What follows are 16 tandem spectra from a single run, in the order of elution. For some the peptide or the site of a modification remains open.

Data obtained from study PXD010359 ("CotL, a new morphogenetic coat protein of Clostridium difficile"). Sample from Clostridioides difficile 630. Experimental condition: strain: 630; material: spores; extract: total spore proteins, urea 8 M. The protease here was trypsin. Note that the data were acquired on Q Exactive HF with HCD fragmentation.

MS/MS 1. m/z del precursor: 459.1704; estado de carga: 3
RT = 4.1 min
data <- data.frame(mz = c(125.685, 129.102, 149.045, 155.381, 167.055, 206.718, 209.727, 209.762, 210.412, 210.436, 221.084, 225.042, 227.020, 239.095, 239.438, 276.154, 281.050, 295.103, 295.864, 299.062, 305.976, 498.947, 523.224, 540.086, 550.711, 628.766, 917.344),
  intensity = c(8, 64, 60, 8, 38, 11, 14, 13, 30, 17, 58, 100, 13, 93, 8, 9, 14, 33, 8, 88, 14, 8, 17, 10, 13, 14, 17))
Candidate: not identified

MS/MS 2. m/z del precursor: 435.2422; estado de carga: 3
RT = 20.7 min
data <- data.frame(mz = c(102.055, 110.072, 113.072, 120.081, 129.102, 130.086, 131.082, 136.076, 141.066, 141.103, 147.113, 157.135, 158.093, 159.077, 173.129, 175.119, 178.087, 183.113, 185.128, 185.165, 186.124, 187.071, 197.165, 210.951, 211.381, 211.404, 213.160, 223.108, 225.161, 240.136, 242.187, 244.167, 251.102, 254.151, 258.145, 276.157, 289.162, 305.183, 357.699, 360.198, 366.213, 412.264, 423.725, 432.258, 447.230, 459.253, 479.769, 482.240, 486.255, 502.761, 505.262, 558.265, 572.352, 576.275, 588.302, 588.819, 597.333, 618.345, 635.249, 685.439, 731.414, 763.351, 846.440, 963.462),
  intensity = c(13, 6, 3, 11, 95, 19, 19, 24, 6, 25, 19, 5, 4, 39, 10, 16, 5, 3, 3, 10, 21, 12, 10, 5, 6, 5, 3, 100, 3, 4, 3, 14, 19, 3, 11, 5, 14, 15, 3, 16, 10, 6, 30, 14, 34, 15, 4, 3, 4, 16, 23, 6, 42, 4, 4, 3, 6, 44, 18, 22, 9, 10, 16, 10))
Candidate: KLVSLKDDEEK
Confidence in the match: fairly high, 90%
Other candidates: none found
Backbone bonds with an ion: 7 of 10 | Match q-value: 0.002 | Stretches of unproven order: S4-L5, D7-E9
Matched peaks: 147.11 y_1 | 276.16 y_2 | 635.25 y_5 | 763.35 y_6 | 963.46 y_8 | 482.24 y_8++ | 588.30 y_10++ | 242.19 b_2 | 129.10 y_1-H2O | 130.09 y_1-NH3 | 258.15 y_2-H2O | 225.16 b_2-NH3 | 102.06 immonium E

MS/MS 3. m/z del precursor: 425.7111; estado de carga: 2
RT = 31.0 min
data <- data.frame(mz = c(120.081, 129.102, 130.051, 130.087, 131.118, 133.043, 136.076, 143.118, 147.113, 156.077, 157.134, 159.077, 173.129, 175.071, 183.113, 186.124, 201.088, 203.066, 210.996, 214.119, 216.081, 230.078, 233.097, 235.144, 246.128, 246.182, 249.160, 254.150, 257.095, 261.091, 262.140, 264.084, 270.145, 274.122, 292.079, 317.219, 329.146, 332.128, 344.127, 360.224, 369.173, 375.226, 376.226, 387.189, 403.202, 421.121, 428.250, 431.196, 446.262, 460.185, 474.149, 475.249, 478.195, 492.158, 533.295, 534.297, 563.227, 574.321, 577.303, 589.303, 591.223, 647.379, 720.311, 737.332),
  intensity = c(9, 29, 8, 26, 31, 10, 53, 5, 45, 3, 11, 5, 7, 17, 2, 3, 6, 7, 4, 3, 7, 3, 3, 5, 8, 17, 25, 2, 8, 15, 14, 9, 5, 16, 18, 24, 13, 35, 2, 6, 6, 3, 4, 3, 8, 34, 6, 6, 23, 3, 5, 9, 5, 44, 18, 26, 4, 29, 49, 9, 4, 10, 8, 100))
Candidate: IC[Carbamidomethyl]MEAVK
Confidence in the match: high, 99%
Other candidates: none found
Backbone bonds with an ion: 6 of 6 | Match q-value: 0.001 | Stretches of unproven order: none
Matched peaks: 147.11 y_1 | 246.18 y_2 | 317.22 y_3 | 446.26 y_4 | 577.30 y_5 | 737.33 y_6 | 369.17 y_6++ | 274.12 b_2 | 129.10 y_1-H2O | 130.09 y_1-NH3 | 428.25 y_4-H2O | 720.31 y_6-NH3 | 246.13 a_2 | 332.13 int(MEA) | 421.12 int(C[Carbamidomethyl]ME) | 431.20 int(MEAV) | 492.16 int(C[Carbamidomethyl]MEA) | 133.04 immonium C(cam)

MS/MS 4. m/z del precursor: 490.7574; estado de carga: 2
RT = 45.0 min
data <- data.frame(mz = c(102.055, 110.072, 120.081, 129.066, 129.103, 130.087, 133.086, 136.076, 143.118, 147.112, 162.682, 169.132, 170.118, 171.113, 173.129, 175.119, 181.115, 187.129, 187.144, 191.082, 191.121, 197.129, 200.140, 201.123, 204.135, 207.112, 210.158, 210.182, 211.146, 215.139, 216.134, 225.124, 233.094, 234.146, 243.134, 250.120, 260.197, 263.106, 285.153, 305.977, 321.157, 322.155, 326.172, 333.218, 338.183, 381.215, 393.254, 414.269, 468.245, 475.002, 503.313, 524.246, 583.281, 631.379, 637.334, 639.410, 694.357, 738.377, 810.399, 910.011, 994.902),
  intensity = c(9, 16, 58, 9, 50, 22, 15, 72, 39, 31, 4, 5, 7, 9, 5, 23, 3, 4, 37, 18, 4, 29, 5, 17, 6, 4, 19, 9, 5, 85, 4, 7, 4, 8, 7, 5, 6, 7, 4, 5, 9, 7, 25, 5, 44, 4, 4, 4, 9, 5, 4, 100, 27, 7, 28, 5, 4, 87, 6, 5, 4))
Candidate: EITLGEYR
Confidence in the match: fairly high, 85%
Other candidates: none found
Backbone bonds with an ion: 5 of 7 | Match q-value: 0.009 | Stretches of unproven order: E1-I2, G5-E6
Matched peaks: 175.12 y_1 | 338.18 y_2 | 524.25 y_4 | 637.33 y_5 | 738.38 y_6 | 243.13 b_2 | 321.16 y_2-NH3 | 225.12 b_2-H2O | 326.17 b_3-H2O | 102.06 a_1 | 215.14 a_2 | 143.12 int(LG-CO) | 171.11 int(LG) | 136.08 immonium Y

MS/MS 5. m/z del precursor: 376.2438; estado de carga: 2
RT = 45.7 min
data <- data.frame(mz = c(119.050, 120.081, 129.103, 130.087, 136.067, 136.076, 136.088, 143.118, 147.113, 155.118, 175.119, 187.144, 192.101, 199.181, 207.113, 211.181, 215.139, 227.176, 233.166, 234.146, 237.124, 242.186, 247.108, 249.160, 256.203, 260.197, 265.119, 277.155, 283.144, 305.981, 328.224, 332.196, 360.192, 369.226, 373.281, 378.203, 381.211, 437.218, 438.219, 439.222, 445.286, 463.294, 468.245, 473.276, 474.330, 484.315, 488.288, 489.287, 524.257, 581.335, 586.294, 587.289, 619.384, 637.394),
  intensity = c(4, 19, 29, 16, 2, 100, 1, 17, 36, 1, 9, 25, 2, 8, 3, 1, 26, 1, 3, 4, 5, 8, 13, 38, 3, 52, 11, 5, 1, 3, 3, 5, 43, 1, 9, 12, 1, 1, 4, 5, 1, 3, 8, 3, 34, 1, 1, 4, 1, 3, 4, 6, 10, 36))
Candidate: not identified

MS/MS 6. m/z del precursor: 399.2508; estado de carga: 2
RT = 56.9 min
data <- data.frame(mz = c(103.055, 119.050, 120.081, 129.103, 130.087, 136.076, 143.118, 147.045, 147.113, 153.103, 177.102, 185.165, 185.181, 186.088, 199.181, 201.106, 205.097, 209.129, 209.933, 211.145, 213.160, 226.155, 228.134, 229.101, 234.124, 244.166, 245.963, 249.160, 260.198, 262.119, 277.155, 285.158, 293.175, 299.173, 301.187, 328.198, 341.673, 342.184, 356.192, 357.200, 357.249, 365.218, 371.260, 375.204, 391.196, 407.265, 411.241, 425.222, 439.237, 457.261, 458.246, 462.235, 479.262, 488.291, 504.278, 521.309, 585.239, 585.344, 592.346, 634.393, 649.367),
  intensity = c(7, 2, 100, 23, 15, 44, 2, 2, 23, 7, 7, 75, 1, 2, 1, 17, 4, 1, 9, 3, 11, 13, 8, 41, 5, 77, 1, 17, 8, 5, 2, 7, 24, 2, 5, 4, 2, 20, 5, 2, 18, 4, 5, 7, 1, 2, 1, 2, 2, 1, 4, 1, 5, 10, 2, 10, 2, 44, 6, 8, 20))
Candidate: VIPMLPK
Confidence in the match: fairly high, 90%
Other candidates: none found
Backbone bonds with an ion: 5 of 6 | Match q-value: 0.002 | Stretches of unproven order: V1-I2
Matched peaks: 147.11 y_1 | 244.17 y_2 | 357.25 y_3 | 488.29 y_4 | 585.34 y_5 | 293.18 y_5++ | 213.16 b_2 | 129.10 y_1-H2O | 130.09 y_1-NH3 | 226.16 y_2-H2O | 185.17 a_2 | 342.18 int(IPM) | 439.24 int(PMLP)
Probable second peptide in the scan: FGLNAFK/2 at m/z 398.72, with 205.10 b_2 | 365.22 y_3 | 479.26 y_4 | 592.35 y_5 | 649.37 y_6

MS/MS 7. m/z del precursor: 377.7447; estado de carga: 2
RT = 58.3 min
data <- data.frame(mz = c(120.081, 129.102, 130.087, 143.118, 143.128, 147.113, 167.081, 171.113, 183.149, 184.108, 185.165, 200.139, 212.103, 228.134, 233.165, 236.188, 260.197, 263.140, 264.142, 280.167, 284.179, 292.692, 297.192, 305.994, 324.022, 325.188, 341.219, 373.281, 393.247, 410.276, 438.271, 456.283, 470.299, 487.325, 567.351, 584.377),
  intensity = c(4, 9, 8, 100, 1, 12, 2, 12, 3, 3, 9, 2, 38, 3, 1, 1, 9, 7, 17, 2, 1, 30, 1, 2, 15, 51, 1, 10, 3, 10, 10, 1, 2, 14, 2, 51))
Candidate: GLPNLLK
Confidence in the match: fairly high, 85%
Other candidates: none found
Backbone bonds with an ion: 5 of 6 | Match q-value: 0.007 | Stretches of unproven order: G1-L2
Matched peaks: 147.11 y_1 | 260.20 y_2 | 373.28 y_3 | 487.33 y_4 | 584.38 y_5 | 292.69 y_5++ | 171.11 b_2 | 129.10 y_1-H2O | 130.09 y_1-NH3 | 470.30 y_4-NH3 | 567.35 y_5-NH3 | 284.18 y_5-NH3++ | 143.12 a_2 | 184.11 int(PN-CO) | 200.14 int(NL-CO) | 212.10 int(PN) | 228.13 int(NL) | 325.19 int(LPN) | 341.22 int(NLL) | 438.27 int(LPNL)

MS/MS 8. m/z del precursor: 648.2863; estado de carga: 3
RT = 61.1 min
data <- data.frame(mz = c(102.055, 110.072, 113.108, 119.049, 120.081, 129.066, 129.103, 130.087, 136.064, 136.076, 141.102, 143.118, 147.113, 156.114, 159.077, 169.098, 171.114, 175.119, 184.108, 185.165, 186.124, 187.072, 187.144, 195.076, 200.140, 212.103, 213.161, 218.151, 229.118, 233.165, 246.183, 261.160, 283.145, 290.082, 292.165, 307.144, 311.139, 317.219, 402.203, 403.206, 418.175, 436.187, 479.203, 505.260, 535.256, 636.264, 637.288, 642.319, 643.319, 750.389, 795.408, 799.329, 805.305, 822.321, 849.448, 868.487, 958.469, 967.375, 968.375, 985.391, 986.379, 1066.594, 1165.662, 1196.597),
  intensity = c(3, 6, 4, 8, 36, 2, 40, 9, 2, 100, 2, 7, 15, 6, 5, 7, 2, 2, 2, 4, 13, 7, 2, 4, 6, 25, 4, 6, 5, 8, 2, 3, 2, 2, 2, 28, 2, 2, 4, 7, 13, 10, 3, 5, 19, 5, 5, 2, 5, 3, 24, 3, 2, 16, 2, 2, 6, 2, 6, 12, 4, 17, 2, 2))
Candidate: GEYKDDNYYFLVEC[Carbamidomethyl]K
Confidence in the match: high, 98%
Other candidates: none found
Backbone bonds with an ion: 8 of 14 | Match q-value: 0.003 | Stretches of unproven order: G1-E2, Y3-N7, F10-L11
Matched peaks: 147.11 y_1 | 307.14 y_2 | 436.19 y_3 | 535.26 y_4 | 795.41 y_6 | 958.47 y_7 | 187.07 b_2 | 822.32 b_7 | 985.39 b_8 | 129.10 y_1-H2O | 130.09 y_1-NH3 | 418.18 y_3-H2O | 805.31 b_7-NH3 | 967.38 b_8-H2O | 159.08 a_2 | 185.17 int(LV-CO) | 213.16 int(LV) | 229.12 int(VE) | 233.17 int(FL-CO) | 261.16 int(FL) | 283.15 int(YF-CO) | 290.08 int(EC[Carbamidomethyl]) | 292.17 int(YK) | 311.14 int(YF) | 102.06 immonium E | 120.08 immonium F | 136.08 immonium Y

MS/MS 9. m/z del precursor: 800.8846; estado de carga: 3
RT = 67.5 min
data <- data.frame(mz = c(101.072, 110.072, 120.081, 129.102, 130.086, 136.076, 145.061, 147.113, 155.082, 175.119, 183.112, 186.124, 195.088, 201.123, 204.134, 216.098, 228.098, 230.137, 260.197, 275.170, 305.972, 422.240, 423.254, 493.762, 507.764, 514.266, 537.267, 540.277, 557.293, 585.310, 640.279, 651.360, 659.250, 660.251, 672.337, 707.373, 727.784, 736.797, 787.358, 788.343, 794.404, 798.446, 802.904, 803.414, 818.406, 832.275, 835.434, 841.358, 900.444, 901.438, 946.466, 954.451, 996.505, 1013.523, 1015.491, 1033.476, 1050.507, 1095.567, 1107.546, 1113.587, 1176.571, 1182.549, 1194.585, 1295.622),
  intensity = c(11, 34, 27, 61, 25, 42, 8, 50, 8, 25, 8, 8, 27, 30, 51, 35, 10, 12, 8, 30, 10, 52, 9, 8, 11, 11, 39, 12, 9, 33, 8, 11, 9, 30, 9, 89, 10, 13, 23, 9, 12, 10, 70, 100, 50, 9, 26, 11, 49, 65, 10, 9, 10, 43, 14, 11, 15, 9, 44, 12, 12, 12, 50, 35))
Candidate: no confident match

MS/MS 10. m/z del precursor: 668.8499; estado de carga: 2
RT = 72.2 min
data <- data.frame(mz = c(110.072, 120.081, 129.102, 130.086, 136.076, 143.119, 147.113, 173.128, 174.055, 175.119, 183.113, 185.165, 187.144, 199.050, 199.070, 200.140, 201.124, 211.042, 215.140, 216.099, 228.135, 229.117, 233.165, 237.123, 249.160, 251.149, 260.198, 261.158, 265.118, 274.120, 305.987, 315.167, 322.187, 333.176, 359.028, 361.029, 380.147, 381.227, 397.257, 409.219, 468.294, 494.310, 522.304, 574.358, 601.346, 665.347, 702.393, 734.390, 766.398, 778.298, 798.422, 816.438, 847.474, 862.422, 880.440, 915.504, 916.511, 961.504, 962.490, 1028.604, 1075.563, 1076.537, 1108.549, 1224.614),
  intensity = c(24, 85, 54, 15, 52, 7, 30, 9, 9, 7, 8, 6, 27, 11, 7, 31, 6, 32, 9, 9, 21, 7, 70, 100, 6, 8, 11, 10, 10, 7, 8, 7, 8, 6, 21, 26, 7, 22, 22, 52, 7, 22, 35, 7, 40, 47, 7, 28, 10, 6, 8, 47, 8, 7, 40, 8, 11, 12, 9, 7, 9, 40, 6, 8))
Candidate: IFDNLC[Carbamidomethyl]SNIIK
Confidence in the match: high, 98%
Other candidates: none found
Backbone bonds with an ion: 7 of 10 | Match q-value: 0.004 | Stretches of unproven order: I1-F2, S7-I9
Matched peaks: 147.11 y_1 | 260.20 y_2 | 574.36 y_5 | 734.39 y_6 | 847.47 y_7 | 961.50 y_8 | 1076.54 y_9 | 261.16 b_2 | 129.10 y_1-H2O | 130.09 y_1-NH3 | 233.17 a_2 | 315.17 int(SNI) | 120.08 immonium F

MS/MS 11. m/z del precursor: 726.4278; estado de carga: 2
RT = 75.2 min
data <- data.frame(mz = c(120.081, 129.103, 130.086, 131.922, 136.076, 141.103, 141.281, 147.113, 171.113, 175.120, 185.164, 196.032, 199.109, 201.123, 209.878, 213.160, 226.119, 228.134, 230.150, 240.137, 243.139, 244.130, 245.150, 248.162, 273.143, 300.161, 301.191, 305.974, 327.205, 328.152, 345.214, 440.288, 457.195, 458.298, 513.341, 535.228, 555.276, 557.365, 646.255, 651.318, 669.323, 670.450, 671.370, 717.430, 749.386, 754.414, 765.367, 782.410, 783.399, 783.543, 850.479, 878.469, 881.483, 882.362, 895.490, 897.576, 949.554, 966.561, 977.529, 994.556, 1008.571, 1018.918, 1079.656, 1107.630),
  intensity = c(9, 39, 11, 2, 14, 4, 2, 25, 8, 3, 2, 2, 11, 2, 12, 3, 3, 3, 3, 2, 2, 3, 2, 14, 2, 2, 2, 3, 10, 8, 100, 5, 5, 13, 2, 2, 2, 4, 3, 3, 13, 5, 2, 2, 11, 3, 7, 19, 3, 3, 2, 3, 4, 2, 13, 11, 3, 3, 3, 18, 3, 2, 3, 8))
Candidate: unknown

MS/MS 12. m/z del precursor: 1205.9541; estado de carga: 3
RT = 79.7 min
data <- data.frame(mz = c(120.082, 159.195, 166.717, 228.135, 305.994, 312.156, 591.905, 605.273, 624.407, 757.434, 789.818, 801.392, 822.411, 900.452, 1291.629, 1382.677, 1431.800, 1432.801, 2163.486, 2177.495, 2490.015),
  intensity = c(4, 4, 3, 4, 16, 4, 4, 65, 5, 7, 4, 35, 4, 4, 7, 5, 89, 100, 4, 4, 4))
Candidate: none found

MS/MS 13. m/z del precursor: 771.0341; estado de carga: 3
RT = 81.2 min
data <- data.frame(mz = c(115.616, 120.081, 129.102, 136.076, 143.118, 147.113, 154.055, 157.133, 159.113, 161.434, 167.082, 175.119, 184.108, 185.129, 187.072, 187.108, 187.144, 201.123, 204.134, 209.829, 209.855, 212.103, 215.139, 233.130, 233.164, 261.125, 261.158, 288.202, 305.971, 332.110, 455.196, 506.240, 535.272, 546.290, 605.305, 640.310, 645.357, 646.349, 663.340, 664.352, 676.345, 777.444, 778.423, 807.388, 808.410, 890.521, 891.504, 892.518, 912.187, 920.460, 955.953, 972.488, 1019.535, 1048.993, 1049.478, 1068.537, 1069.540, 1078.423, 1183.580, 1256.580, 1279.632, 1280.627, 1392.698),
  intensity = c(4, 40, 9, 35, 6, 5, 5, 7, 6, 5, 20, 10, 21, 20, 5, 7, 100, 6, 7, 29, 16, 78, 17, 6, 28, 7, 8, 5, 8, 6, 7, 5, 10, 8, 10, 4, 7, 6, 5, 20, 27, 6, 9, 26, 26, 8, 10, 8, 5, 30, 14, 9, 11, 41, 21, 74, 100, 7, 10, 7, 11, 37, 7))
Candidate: TISVAC[Carbamidomethyl]C[Carbamidomethyl]QDKEVLMAVEMAR
Confidence in the match: fairly high, 90%
Other candidates: none found
Backbone bonds with an ion: 8 of 19 | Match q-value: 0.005 | Stretches of unproven order: T1-I2, S3-E11, E17-A19
Matched peaks: 175.12 y_1 | 506.24 y_4 | 605.31 y_5 | 676.35 y_6 | 807.39 y_7 | 920.46 y_8 | 1019.54 y_9 | 1048.99 y_18++ | 215.14 b_2 | 187.14 a_2
Probable second peptide in the scan: FLPNPYYVEELR/2 at m/z 770.39, with 261.16 b_2 | 288.20 y_2 | 546.29 y_4 | 645.36 y_5 | 1068.54 y_8 | 1279.63 y_10

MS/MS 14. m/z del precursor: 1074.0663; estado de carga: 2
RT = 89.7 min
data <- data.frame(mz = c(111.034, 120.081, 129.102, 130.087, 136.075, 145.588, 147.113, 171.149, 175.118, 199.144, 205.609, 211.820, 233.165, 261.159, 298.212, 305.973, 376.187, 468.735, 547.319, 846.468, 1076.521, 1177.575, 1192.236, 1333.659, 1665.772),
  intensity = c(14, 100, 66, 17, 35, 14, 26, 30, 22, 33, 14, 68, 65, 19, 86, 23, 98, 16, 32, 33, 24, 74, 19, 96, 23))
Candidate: VVVIAGFQGVTDDGEITTLGR
Confidence in the match: fairly high, 90%
Other candidates: none found
Backbone bonds with an ion: 8 of 20 | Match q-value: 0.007 | Stretches of unproven order: I4-Q8, G9-V10, G14-I16, T17-G20
Matched peaks: 175.12 y_1 | 547.32 y_5 | 846.47 y_8 | 1076.52 y_10 | 1177.58 y_11 | 1333.66 y_13 | 199.14 b_2 | 298.21 b_3 | 171.15 a_2 | 120.08 immonium F

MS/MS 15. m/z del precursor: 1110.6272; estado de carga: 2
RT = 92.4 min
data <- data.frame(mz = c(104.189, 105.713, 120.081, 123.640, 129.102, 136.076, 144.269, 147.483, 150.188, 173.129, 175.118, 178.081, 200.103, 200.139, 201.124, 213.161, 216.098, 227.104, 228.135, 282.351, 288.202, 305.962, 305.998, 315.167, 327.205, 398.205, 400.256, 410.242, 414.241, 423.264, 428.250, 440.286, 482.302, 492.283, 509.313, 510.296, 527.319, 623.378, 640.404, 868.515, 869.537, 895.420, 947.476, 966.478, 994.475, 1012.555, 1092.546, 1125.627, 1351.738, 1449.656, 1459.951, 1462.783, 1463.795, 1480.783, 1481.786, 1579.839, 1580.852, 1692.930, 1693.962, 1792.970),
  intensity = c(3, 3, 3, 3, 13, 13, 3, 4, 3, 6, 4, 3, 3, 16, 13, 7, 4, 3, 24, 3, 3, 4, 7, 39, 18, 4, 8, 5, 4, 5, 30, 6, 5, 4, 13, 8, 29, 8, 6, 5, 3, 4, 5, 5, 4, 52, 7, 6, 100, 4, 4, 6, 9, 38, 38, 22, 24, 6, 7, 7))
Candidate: none found

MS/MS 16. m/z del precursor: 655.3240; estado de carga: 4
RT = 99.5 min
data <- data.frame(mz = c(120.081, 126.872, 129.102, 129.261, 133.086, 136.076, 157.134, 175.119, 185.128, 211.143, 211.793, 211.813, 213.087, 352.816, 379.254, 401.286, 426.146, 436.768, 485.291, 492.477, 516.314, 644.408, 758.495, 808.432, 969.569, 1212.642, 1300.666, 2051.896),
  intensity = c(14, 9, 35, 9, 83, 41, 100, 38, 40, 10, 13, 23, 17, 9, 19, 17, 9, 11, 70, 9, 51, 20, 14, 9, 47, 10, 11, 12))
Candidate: none found